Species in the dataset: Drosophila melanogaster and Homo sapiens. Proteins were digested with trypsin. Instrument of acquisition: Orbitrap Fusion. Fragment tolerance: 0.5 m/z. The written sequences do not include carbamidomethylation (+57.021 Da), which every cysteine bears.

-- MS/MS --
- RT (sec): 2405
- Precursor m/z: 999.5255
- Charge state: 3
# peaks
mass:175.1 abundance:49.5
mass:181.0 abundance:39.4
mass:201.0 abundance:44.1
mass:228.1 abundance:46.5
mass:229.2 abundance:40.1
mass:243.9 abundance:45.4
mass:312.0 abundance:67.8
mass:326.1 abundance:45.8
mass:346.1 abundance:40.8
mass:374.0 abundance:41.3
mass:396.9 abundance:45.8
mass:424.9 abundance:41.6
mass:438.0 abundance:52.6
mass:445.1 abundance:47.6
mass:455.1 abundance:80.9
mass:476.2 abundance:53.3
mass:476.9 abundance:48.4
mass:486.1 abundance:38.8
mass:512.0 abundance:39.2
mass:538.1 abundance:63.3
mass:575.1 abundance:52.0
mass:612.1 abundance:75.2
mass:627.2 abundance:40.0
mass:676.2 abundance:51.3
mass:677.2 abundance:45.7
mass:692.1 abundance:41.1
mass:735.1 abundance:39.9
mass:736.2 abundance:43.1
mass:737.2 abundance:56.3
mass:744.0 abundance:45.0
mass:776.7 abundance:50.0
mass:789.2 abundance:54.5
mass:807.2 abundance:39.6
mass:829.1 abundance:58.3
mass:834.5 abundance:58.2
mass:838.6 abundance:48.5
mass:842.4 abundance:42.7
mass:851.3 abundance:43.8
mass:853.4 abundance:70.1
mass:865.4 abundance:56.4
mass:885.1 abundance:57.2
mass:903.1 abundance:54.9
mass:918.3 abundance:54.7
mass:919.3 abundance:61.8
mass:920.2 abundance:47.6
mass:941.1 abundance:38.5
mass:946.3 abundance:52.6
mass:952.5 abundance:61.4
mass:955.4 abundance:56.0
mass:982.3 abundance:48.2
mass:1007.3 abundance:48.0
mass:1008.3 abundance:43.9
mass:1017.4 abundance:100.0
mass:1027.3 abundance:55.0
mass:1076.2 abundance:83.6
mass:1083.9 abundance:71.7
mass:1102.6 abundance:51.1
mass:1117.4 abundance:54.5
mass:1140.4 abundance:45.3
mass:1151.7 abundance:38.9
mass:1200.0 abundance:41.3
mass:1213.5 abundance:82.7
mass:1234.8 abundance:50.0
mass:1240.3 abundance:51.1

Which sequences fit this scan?
#1 LDDTLGQIVCITPQDNPVVELTVITSR [0.99]

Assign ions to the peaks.
y9 (1017.4), y11 (1213.5), y15 2+ (834.5), y16 2+ (885.1), b9 (955.4), y8 (918.3), y7 (789.2), y4 (476.2), y5 (575.1), y6 (676.2), b4 (445.1), a2 (201.0), b17 2+ or y17 2+ (941.1)

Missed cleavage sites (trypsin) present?
No site was missed.

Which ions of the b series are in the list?
b4 and b9.

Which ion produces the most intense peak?
m/z: 1017.4 | Ion: y9 | Description: the last 9 residues (VELTVITSR), charge 1+